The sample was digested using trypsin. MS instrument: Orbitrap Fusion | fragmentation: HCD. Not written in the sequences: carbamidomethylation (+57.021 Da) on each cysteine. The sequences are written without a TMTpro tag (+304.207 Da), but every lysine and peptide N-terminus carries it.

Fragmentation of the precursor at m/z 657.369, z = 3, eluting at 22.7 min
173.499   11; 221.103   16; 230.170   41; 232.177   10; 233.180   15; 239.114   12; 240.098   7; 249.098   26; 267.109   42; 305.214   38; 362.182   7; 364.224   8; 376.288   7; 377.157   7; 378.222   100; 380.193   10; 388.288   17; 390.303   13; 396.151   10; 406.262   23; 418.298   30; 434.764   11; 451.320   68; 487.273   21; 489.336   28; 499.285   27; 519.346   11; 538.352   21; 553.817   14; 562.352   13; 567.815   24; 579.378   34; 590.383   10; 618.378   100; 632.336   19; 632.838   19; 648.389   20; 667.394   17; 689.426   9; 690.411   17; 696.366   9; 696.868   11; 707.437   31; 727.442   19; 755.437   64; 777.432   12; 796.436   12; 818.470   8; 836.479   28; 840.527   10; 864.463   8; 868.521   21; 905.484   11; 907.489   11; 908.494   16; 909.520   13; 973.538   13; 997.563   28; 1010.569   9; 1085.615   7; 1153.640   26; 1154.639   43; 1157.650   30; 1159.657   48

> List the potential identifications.
LAEHIEHEQQK (confident)

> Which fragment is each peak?
451.320  y(1)
579.378  y(2)
707.437  y(3)
836.479  y(4)
973.538  y(5)
487.273  y(5)^2
418.298  b(1)
489.336  b(2)
618.378  b(3)
755.437  b(4)
378.222  b(4)^2
868.521  b(5)
434.764  b(5)^2
997.563  b(6)
499.285  b(6)^2
567.815  b(7)^2
632.336  b(8)^2
696.366  b(9)^2
562.352  y(2)-NH3
689.426  y(3)-H2O
690.411  y(3)-NH3
818.470  y(4)-H2O
390.303  a(1)
590.383  a(3)
727.442  a(4)
840.527  a(5)
239.114  internal EH-CO
249.098  internal EH-H2O
267.109  internal EH
362.182  internal EHI-H2O
380.193  internal EHI
396.151  internal EHE
305.214  whole tag
632.838  b(8)^2 13C
696.868  b(9)^2 13C

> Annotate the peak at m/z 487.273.
The ion at m/z 487.273 is y(5)^2, corresponding to the last 5 residues (HEQQK), charge 2+.

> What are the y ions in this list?
y1, y2, y3, y4 and y5.

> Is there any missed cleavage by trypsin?
None were missed.

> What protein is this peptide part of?
Neurofibromin (Nf1, P97526), residues 1696 to 1706.